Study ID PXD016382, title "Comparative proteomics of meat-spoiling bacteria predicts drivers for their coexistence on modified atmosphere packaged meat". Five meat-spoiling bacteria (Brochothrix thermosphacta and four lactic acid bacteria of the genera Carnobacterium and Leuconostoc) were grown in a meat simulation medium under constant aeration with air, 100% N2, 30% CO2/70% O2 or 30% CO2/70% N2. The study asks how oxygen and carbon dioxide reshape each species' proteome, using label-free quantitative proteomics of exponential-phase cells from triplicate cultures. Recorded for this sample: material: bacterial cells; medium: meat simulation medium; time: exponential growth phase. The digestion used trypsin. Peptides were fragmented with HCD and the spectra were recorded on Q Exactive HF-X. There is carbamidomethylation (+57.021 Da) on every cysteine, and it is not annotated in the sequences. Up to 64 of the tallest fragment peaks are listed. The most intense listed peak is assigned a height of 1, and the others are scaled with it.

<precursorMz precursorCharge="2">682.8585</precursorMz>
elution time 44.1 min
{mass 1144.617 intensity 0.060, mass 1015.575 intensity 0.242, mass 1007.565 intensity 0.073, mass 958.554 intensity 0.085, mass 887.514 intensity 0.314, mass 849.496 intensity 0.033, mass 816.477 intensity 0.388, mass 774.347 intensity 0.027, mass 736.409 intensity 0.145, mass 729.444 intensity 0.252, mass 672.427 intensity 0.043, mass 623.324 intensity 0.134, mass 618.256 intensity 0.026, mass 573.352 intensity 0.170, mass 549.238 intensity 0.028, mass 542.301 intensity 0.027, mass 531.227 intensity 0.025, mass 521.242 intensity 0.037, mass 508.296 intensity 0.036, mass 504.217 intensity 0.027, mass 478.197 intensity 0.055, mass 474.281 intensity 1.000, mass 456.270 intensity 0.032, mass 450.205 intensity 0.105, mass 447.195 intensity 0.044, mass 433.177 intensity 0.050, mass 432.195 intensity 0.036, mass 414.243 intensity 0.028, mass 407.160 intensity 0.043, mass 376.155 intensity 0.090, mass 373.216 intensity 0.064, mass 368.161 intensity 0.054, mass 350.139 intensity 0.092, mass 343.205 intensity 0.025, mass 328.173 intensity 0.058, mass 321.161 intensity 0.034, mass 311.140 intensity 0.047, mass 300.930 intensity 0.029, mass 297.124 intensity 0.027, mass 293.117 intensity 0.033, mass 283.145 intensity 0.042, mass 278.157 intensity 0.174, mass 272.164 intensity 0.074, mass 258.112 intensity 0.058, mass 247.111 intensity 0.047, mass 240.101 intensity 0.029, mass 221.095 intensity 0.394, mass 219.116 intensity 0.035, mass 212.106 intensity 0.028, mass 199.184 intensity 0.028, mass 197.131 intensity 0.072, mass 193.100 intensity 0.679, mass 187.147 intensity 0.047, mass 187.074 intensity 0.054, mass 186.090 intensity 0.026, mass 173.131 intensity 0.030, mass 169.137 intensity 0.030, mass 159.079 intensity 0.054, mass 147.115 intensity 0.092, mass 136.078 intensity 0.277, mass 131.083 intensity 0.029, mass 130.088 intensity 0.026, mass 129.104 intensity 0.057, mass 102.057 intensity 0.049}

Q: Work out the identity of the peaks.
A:
immonium E 102.057
y1-H2O 129.104
y1-NH3 130.088
int(AS-CO) 131.083
immonium Y 136.078
y1 147.115
int(AS) 159.079
int(VP-CO) 169.137
int(EG) 187.074
a2 193.100
int(VP) 197.131
b2 221.095
int(EGA-H2O) 240.101
int(EGA) 258.112
y2 278.157
int(YE) 293.117
int(PVM) 328.173
int(SGVV) 343.205
b3 350.139
b4 407.160
a5 450.205
y4-H2O 456.270
y4 474.281
b5 478.197
y11^2 508.296
a6 521.242
b6-H2O 531.227
b6 549.238
y5 573.352
b7-H2O 618.256
y6 672.427
y7 729.444
b9-H2O 774.347
y8 816.477
y9 887.514
y10 958.554
y11 1015.575
y12 1144.617

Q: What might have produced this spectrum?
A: GYEGAASGVVPVMK, probability 99%